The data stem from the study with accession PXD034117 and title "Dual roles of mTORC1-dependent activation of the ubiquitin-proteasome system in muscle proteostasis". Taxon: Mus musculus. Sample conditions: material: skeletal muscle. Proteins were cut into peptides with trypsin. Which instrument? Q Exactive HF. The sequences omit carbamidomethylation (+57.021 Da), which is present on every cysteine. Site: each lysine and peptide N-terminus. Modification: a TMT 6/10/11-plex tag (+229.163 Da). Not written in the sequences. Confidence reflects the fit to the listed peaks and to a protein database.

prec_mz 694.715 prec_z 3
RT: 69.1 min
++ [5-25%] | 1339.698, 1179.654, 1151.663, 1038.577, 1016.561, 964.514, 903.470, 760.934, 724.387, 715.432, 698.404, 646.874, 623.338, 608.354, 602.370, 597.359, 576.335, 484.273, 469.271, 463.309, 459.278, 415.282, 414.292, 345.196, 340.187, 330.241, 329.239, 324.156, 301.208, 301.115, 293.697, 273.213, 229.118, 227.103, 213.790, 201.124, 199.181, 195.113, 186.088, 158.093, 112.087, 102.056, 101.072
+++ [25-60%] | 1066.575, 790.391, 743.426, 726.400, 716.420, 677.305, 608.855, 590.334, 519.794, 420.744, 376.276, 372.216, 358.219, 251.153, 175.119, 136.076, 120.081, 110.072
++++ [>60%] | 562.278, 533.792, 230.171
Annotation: 175.12 -> y1 +R | 562.28 -> y5 | 677.31 -> y6 +D | 790.39 -> y7 +L | 903.47 -> y8 +I | 1016.56 -> y9 +L | 1339.70 -> y12 +PPE | 345.20 -> b1 +D | 251.15 -> b2^2 +R | 743.43 -> b4 +LE | 372.22 -> b4^2 | 420.74 -> b5^2 +P | 469.27 -> b6^2 +P | 1066.58 -> b7 +E | 533.79 -> b7^2 | 1179.65 -> b8 +L | 590.33 -> b8^2 | 646.87 -> b9^2 +I | 760.93 -> b11^2 +LD | 158.09 -> y1-17 | 484.27 -> b2-17 | 597.36 -> b3-17 | 726.40 -> b4-17 | 715.43 -> a4 | 1038.58 -> a7 | 1151.66 -> a8 | 186.09 -> int(AN) | 195.11 -> int(PP) | 201.12 -> int(LD-28) | 227.10 -> int(EP) | 229.12 -> int(LD) | 301.12 -> int(DAN) | 324.16 -> int(EPP) | 340.19 -> int(LEP) | 102.06 -> immonium E | 112.09 -> immonium R-17 | 230.17 -> whole tag
Top hit: DRLEPPELILDANMAR
Estimated confidence: firm
Alternative assignments: -
Modifications: only the fixed ones
Chemical formula: C87[13C]4H153N24[15N]O28S
Intensity explained: 64%
Bonds covered: 11 of 15
Source protein: Titin (Ttn, A2ASS6)
Precursor neutral mass: 2081.123 Da
Order taken from the database: L3-E4, A12-A15